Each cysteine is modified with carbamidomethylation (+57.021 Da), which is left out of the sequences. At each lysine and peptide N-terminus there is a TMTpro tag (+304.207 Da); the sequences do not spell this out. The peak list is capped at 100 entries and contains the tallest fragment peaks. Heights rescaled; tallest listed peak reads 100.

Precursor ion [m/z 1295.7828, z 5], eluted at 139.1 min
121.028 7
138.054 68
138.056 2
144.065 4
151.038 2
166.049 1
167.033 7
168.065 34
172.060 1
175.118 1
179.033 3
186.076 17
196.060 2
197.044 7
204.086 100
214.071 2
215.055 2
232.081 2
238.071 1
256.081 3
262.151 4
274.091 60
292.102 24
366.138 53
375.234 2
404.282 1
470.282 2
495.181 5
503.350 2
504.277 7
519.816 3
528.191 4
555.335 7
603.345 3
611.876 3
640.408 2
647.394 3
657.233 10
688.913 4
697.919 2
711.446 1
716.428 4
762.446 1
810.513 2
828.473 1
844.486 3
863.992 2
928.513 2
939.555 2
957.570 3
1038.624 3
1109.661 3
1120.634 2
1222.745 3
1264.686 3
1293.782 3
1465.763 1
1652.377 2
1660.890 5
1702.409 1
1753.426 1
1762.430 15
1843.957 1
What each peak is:
ion	m/z
oxonium HexNAc	204.086
oxonium HexNAc fragment	138.054
oxonium NeuAc-H2O	274.091
oxonium HexHexNAc	366.138
oxonium HexNAc-2H2O	168.065
oxonium NeuAc	292.102
oxonium HexNAc-H2O	186.076
Y1^2+	1762.430
oxonium HexHexNAcNeuAc	657.233
b8^2+	555.335
y4	504.277
Y0^2+	1660.890
oxonium HexNAc fragment	144.065
b11-H2O^2+	688.913
y6	716.428
oxonium Hex2HexNAc	528.191
y2	262.151
b9^2+	611.876
y7	844.486
b7^2+	519.816
y5	603.345
b9	1222.745
b7	1038.624
y8	957.570
b10	1293.782
b10^2+	647.394
b8	1109.661
y11	1264.686
b6^2+	470.282
y3	375.234
b5	810.513
b14^2+	863.992
y9	1120.634
b6	939.555
b15^2+	928.513
b11^2+	697.919
b2	503.350
b3	640.408
y1	175.118
b12-H2O^2+	762.446
b4	711.446
y13	1465.763
b1	404.282
b13^2+	828.473
Rank 1: VVHAVEVALATFNAESN(HexNAc5Hex6NeuAc4)GSYLQLVEISR picked at isotope +2 (high)
Modifications: an N-glycan of composition HexNAc5Hex6NeuAc4 on N17
Calculated monoisotopic mass: 6471.8692 Da
Matched intensity: 90%
Cleavages seen: 24 of 27
Source protein: Alpha-2-HS-glycoprotein (AHSG, P12763)
Taxon: Bos taurus
Measured neutral mass: 6473.878 Da (M+2 peak)

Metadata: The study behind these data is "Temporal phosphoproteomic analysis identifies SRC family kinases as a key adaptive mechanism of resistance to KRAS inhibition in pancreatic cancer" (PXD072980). The sample was taken from Homo sapiens. Protein cleavage by trypsin. Spectra were recorded on Orbitrap Exploris 480 using HCD fragmentation.